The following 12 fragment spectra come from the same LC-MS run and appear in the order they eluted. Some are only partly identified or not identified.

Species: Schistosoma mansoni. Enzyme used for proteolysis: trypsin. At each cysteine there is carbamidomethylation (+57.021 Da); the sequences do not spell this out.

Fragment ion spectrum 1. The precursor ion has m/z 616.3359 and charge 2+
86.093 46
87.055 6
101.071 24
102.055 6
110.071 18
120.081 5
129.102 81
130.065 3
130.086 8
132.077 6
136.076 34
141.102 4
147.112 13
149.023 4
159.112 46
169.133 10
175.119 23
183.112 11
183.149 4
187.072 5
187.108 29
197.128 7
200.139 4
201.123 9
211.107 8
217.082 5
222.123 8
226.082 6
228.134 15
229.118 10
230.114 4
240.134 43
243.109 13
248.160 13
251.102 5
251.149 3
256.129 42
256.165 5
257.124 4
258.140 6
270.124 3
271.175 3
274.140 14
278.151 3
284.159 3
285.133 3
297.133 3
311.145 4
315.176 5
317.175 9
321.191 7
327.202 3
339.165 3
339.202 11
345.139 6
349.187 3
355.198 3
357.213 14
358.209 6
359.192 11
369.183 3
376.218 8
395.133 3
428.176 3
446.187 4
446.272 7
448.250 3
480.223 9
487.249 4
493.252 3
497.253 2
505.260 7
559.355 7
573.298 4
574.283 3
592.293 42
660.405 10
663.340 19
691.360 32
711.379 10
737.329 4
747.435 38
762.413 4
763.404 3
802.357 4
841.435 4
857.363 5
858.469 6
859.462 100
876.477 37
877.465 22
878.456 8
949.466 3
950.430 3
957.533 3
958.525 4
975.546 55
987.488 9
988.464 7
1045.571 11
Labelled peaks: 175.119 = y1 +R, 448.250 = y4 +ATT, 663.340 = y6 +SQ, 762.413 = y7 +V, 859.462 = y8 +P, 958.525 = y9 +V, 1045.571 = y10 +S, 187.108 = b2 +SV, 274.140 = b3 +S, 256.129 = b3-H2O, 355.198 = b4-H2O, 159.112 = a2, 284.159 = SVP internal, 101.071 = imm Q
Peptide candidates:
1. SVSVPVSQATTR | confident, 99%
Modifications: none | Formula: C51H90N16O19 | Explained intensity: 27% | Termini: one end was not made by the enzyme | Order not fixed by the main ion series: S1-V2, S7-Q8, A9-T11

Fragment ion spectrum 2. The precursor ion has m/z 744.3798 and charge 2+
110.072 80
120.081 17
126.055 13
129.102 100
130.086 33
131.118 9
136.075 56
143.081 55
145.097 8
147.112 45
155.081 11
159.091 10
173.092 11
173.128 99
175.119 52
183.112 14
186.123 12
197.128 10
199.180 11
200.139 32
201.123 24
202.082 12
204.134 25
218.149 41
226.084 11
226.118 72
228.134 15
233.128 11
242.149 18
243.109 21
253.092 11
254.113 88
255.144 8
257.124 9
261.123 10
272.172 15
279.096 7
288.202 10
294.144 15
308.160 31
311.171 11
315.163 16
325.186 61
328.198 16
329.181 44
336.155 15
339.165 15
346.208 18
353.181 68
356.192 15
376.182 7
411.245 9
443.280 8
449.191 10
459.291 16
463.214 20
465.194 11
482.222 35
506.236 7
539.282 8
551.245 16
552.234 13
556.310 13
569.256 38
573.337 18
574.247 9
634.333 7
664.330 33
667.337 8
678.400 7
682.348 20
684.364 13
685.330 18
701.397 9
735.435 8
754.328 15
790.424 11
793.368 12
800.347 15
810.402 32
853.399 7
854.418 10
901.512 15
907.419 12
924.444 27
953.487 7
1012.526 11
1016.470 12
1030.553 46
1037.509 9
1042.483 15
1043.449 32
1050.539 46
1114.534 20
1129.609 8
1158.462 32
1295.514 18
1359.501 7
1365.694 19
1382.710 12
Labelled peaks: 147.112 = y1 +K, 204.134 = y2 +G, 376.182 = y4 +GD, 463.214 = y5 +S, 754.328 = y7 +YQ, 853.399 = y8 +V, 1016.470 = y9 +Y, 186.123 = b2 +KG, 634.333 = b5 +WVY, 129.102 = y1-H2O, 130.086 = y1-NH3, 574.247 = y6-NH3, 136.075 = imm Y, 159.091 = imm W
Peptide candidates:
1. KGWVYVYQSGDGK at M+1 | leaning, 80%

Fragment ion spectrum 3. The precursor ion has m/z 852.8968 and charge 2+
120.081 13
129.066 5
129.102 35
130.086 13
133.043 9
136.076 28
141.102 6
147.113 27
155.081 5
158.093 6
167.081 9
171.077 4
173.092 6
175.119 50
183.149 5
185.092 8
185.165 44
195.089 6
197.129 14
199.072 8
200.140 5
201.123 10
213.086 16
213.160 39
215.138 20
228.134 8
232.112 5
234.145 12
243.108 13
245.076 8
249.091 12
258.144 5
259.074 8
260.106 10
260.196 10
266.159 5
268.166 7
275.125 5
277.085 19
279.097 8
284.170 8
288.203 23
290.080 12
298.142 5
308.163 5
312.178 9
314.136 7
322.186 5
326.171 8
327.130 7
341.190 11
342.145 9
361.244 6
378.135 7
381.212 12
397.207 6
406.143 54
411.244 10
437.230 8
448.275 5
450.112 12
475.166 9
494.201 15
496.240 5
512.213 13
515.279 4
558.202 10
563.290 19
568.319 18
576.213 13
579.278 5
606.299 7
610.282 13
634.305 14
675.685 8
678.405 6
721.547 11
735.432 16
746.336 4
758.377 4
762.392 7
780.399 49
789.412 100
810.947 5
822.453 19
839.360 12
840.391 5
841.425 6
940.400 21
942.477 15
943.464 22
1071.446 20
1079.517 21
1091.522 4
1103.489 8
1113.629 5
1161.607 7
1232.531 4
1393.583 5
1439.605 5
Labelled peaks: 147.113 = y1 +K, 284.170 = y2 +H, 341.190 = y3 +G, 568.319 = y5 +NL, 780.399 = y7 +PD, 943.464 = y8 +Y, 1103.489 = y9 +C, 1232.531 = y10 +E, 213.160 = b2 +VI, 129.102 = y1-H2O, 130.086 = y1-NH3, 266.159 = y2-H2O, 762.392 = y7-H2O, 185.165 = a2, 327.130 = PDN internal, 450.112 = CEC internal, 133.043 = imm C(cam), 136.076 = imm Y
Peptide candidates:
1. VIVCECYPDNLGHK at M+1 | confident, 99%
Modifications: only the fixed ones | Formula: C73H114N20O23S2 | Explained intensity: 27% | Order not fixed by the main ion series: V1-I2, V3-C4, P8-D9, N10-L11

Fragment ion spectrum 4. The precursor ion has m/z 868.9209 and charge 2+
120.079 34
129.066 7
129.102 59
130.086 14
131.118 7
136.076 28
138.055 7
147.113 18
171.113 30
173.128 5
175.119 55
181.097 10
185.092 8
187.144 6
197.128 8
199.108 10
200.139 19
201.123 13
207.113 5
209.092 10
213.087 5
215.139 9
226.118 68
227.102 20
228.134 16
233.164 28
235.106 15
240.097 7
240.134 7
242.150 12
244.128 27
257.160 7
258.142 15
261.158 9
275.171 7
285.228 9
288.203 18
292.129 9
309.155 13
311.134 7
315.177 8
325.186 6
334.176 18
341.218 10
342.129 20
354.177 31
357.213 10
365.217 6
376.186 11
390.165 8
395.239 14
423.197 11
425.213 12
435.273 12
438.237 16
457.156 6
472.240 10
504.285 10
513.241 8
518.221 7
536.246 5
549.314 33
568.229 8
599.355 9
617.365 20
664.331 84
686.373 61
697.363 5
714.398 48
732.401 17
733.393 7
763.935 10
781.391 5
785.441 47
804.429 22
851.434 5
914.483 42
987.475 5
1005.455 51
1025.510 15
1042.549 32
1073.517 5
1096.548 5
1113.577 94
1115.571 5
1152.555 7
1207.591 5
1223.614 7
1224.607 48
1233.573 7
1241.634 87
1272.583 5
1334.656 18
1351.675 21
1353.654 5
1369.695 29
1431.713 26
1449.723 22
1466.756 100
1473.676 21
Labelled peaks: no ion series assigned
Peptide candidates: unknown

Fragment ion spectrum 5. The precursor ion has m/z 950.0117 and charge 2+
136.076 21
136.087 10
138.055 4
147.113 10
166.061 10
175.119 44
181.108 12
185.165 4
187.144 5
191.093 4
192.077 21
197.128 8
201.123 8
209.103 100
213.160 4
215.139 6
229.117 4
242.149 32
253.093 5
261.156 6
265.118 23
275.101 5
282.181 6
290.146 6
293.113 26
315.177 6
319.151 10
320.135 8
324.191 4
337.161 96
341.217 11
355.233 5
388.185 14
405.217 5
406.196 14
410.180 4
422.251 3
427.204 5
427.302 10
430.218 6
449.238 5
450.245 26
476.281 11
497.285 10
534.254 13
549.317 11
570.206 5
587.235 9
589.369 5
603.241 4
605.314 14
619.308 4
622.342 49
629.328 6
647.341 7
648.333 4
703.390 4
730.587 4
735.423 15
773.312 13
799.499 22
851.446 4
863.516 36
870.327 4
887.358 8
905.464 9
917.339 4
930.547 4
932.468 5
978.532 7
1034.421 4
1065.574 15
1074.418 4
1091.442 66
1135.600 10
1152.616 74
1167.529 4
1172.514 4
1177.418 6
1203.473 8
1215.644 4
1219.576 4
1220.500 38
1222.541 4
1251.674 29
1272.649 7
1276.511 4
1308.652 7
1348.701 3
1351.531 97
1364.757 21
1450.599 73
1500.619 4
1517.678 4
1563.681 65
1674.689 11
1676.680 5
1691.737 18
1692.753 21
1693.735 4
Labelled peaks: 175.119 = y1 +R, 622.342 = y5, 735.423 = y6 +L, 863.516 = y7 +K, 1065.574 = y9 +SD, 1152.616 = y10 +S, 1251.674 = y11 +V, 1364.757 = y12 +L, 293.113 = b2 +EY, 406.196 = b3 +L, 534.254 = b4 +Q, 647.341 = b5 +L, 605.314 = y5-NH3, 275.101 = b2-H2O, 388.185 = b3-H2O, 629.328 = b5-H2O, 265.118 = a2, 341.217 = QLV internal, 355.233 = LQL internal, 136.076 = imm Y
Peptide candidates:
1. EYLQLVSSDKLPVNHR at M+1 | confident, 99%
Modifications: none | Formula: C84H136N24O26 | Explained intensity: 29% | Order not fixed by the main ion series: E1-Y2, S8-D9, P12-H15

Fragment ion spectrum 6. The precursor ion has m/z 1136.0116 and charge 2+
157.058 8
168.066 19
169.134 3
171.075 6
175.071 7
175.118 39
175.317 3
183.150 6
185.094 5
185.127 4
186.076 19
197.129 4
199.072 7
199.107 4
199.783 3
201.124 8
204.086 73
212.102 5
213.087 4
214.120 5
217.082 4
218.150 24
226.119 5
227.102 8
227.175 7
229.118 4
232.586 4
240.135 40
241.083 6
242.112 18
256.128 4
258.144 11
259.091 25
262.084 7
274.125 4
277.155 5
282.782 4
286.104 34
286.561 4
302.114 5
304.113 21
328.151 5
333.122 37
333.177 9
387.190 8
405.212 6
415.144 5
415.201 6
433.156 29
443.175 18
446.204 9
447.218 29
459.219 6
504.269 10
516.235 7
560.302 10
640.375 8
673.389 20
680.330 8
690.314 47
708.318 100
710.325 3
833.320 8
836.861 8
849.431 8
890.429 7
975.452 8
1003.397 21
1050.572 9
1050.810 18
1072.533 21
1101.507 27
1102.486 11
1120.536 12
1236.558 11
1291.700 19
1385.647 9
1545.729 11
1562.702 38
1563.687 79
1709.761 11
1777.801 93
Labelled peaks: 218.150 = y2 +AK, 333.177 = y3 +D, 447.218 = y4 +N, 560.302 = y5 +I, 673.389 = y6 +L, 1120.536 = y10, 1562.702 = y14, 1709.761 = y15 +F, 175.071 = b2 +SS, 304.113 = b3 +E, 433.156 = b4 +E, 708.318 = b6 +KF, 201.124 = y2-NH3, 157.058 = b2-H2O, 286.104 = b3-H2O, 415.144 = b4-H2O, 690.314 = b6-H2O, 328.151 = PET internal, 387.190 = EEK internal, 405.212 = EKF internal, 443.175 = PETD internal
Peptide candidates:
1. SSEEKFPETDCSAELINDAK at M+1 | confident, 99%
Modifications: only the fixed ones | Formula: C94H148N24O39S | Explained intensity: 35% | Order not fixed by the main ion series: P7-D10, C11-E14, A19-K20

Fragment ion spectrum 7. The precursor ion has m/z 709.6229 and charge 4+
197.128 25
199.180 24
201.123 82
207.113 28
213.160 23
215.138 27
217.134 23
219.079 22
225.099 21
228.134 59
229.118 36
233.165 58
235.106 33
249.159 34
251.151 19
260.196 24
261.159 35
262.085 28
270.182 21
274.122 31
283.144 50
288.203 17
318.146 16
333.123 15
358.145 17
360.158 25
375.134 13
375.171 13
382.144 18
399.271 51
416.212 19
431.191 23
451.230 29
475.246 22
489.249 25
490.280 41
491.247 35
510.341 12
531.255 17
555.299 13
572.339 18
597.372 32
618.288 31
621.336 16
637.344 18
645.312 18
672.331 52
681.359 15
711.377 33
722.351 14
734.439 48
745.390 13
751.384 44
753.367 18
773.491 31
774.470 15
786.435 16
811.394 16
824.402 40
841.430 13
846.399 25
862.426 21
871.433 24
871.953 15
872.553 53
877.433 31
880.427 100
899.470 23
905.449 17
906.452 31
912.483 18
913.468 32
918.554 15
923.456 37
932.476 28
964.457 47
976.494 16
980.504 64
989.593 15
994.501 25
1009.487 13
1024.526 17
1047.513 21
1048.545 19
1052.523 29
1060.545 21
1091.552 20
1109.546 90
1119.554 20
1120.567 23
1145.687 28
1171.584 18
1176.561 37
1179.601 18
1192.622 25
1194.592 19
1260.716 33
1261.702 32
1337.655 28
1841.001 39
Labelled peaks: 260.196 = y2 +LK, 510.341 = y4 +HL, 597.372 = y5 +S, 734.439 = y6 +H, 918.554 = y8 +AI, 989.593 = y9 +A, 1145.687 = y11 +GV, 1260.716 = y12 +N[+0.9840], 1841.001 = y18, 228.134 = b2 +IN, 375.171 = b3 +M[+15.9949], 722.351 = b6 +AYL, 912.483 = y18-NH3++, 1048.545 = y20-H2O++, 358.145 = b3-NH3
Peptide candidates:
1. INM[+15.9949]AYLCIVGSHTVN[+0.9840]GVAAIHSHLLK | leaning, 80%
2. INM[+15.9949]AYLCIVGSHTVNGVAAIHSHLLK at M+1 | doubtful, 10%

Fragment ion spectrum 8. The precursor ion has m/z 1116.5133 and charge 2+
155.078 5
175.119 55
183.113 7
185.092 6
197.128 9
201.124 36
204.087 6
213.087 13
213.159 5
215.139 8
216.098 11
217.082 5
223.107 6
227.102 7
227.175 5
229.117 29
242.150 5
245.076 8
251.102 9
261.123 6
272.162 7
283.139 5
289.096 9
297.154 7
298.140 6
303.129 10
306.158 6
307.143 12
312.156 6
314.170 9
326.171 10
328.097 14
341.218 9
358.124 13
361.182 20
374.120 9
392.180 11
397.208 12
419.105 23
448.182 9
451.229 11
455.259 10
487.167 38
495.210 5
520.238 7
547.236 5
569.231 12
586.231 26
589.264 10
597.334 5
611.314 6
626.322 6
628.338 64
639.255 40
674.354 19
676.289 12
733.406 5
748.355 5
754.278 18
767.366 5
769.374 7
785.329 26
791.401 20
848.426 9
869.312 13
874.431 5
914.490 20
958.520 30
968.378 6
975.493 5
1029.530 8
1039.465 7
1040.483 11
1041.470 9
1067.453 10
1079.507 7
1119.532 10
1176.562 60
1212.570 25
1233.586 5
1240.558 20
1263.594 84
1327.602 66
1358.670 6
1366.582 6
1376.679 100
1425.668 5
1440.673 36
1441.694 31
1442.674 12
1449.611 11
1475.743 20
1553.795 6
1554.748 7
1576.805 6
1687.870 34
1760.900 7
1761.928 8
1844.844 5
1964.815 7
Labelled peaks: 175.119 = y1 +R, 306.158 = y2 +M, 1040.483 = y9, 1212.570 = y11 +TA, 1327.602 = y12 +D, 1440.673 = y13 +L, 289.096 = b2 +QC, 419.105 = b3-NH3
Peptide candidates:
1. QCM[+15.9949]LEILDTAGTEQFTAMR at M+1 | tentative, 60%

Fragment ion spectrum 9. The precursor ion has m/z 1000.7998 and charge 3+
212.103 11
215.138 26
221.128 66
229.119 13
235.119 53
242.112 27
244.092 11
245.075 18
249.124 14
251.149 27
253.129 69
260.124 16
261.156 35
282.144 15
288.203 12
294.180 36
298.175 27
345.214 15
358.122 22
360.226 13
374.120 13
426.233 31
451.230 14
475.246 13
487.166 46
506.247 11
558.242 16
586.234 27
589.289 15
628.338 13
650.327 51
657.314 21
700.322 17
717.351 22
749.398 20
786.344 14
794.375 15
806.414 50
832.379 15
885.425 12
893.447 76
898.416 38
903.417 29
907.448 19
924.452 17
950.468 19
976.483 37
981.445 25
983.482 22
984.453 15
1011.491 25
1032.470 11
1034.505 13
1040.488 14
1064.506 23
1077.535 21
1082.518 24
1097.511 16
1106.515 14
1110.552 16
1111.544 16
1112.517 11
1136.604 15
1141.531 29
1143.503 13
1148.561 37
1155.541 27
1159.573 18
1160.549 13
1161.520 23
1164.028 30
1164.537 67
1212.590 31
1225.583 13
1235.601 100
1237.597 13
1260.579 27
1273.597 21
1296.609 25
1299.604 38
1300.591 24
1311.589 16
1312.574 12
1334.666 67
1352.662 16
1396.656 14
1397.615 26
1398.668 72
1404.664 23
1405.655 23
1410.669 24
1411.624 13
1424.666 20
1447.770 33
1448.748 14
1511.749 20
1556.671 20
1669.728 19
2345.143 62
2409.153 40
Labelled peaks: 261.156 = y2 +NK, 360.226 = y3 +V, 475.246 = y4 +D, 589.289 = y5 +N, 717.351 = y6 +Q, 832.379 = y7 +D, 903.417 = y8 +A, 1032.470 = y9 +E, 1161.520 = y10 +Q[+0.9840], 1260.579 = y11 +V, 1397.615 = y12 +H, 885.425 = y15++ +VIC, 1164.028 = y20++, 249.124 = b2 +TF, 700.322 = y6-NH3, 1143.503 = y10-H2O, 1106.515 = y19-H2O++, 657.314 = b6-NH3, 1040.488 = b18-H2O++, 1312.574 = b23-NH3++, 221.128 = a2, 1164.537 = y20++ M+1
Peptide candidates:
1. TFPTINPTTEEVICHVQ[+0.9840]EADQNDVNK | fairly confident, 95%
Modifications: deamidation on Q17 | Formula: C127H198N34O48S | Explained intensity: 20% | Order not fixed by the main ion series: T1-F2, P3-N6, P7-E11, V12-C14, N25-K26

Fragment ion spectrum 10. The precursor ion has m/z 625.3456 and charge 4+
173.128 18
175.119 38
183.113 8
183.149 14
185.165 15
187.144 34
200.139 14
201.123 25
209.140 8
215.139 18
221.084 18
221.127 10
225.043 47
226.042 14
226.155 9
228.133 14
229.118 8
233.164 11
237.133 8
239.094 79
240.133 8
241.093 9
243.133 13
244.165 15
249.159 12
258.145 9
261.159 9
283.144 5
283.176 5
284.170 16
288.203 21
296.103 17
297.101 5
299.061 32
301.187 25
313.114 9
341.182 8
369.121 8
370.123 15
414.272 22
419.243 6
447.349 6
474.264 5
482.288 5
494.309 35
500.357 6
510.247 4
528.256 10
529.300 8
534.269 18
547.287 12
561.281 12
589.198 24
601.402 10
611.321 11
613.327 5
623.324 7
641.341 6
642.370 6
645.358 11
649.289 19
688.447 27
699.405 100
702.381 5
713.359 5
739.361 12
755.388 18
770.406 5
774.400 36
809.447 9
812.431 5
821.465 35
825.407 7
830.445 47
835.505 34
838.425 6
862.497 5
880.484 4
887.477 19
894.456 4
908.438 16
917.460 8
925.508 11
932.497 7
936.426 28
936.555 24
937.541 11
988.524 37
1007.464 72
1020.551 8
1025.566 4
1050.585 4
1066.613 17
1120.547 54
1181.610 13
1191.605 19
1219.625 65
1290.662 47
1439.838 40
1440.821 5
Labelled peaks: 284.170 = y2 +HK, 494.309 = y4 +PL, 809.447 = y7 +DSI, 880.484 = y8 +A, 258.145 = b3 +VSA, 936.426 = b9, 1007.464 = b10 +A, 1120.547 = b11 +L, 1219.625 = b12 +V, 1290.662 = b13 +A, 240.133 = b3-H2O, 908.438 = a9
Peptide candidates:
1. VSAFHEAGHALVALLTADSIPLHK at M+1 | fairly confident, 90%
Modifications: none | Formula: C114H181N31O32 | Explained intensity: 21% | Order not fixed by the main ion series: V1-A3, F4-H9, L14-T16, D18-I20, P21-L22, H23-K24

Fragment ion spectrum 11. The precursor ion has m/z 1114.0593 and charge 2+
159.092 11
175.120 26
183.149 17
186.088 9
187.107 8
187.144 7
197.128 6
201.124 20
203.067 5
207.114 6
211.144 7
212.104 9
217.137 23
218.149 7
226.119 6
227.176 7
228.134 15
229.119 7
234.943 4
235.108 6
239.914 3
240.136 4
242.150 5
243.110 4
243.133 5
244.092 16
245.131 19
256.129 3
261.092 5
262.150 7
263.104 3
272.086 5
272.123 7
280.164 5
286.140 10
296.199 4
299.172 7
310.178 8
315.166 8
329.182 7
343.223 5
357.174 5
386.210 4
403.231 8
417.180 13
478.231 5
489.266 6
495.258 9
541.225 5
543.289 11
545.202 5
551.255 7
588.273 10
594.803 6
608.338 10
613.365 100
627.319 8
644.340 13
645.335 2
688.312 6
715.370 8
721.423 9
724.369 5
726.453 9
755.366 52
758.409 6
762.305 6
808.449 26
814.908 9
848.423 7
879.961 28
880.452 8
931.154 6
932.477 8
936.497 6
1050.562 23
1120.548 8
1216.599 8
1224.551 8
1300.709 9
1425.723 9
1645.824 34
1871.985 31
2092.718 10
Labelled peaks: 310.178 = y2 +YK, 495.258 = y4 +NA, 608.338 = y5 +I, 721.423 = y6 +I, 808.449 = y7 +S, 245.131 = b2 +ML, 417.180 = b4 +GD, 478.231 = y4-NH3, 217.137 = a2, 159.092 = imm W
Peptide candidates:
1. MLGDVQDSWSSVISIINAYK at M+1 | fairly confident, 90%
Modifications: none | Formula: C99H156N24O32S | Explained intensity: 15% | Order not fixed by the main ion series: M1-L2, G3-D4, V5-I13, N17-A18, Y19-K20

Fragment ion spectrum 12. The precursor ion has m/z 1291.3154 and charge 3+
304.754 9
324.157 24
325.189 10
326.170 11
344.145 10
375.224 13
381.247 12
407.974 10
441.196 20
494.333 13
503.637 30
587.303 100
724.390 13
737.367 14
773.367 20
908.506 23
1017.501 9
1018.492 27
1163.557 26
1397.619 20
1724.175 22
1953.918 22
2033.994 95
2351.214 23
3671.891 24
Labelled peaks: 375.224 = y3 +LDK, 587.303 = y5 +PD, 773.367 = y7 +GE, 1163.557 = y10 +YNL, 2033.994 = y18, 1017.501 = y18++, 908.506 = b9, 324.157 = PPE internal, 326.170 = LDP internal, 344.145 = DLD internal, 381.247 = PLGI internal, 441.196 = DLDP internal, 494.333 = PLGIL internal
Peptide candidates:
1. IADLDPLGILSADLDDSIPPELSLSFYNLGEPDLDK at M+1 | tentative, 60%